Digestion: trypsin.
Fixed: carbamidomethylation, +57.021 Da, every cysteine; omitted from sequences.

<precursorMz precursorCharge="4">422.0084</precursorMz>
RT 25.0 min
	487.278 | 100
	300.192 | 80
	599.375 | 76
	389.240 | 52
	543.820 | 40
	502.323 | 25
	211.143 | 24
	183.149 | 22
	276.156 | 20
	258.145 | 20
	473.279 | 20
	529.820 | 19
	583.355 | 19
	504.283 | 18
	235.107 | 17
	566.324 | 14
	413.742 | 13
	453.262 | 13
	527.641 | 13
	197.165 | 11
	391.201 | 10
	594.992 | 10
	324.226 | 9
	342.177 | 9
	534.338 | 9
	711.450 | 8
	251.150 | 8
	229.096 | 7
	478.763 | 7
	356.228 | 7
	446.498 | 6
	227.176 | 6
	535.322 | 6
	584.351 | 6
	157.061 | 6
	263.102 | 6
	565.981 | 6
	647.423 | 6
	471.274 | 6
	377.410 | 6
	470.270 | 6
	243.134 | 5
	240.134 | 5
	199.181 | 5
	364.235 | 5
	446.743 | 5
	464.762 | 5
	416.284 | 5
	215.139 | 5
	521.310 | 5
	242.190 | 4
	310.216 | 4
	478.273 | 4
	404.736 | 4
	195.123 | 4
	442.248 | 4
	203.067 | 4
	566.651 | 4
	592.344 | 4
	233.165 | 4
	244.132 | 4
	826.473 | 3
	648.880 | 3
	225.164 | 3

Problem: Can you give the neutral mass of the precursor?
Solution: That works out to 1684.004 Da: (m/z − 1.00728) × 4.

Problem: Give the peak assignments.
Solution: 183.149 [internal LP-CO], 195.123 [y3^2+], 199.181 [internal LL-CO], 211.143 [internal LP], 215.139 [internal LE-CO], 227.176 [internal LL], 235.107 [internal DF-CO], 242.190 [b2], 243.134 [internal LE], 258.145 [y2-H2O], 263.102 [internal DF], 276.156 [y2], 300.192 [y5^2+], 324.226 [internal LPL], 342.177 [internal INN], 356.228 [b3], 389.240 [y3], 404.736 [b7-H2O^2+], 413.742 [b7^2+], 470.270 [b4], 478.273 [b8-H2O^2+], 478.763 [b8-NH3^2+], 487.278 [b8^2+], 502.323 [y4], 504.283 [internal LKDF], 543.820 [b9^2+], 566.324 [b5-NH3], 583.355 [b5], 592.344 [b10^2+], 599.375 [y5], 648.880 [b11^2+], 711.450 [b6], 826.473 [b7]

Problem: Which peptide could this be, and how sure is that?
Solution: {"KINNLKDFLPLLEK": "99%"}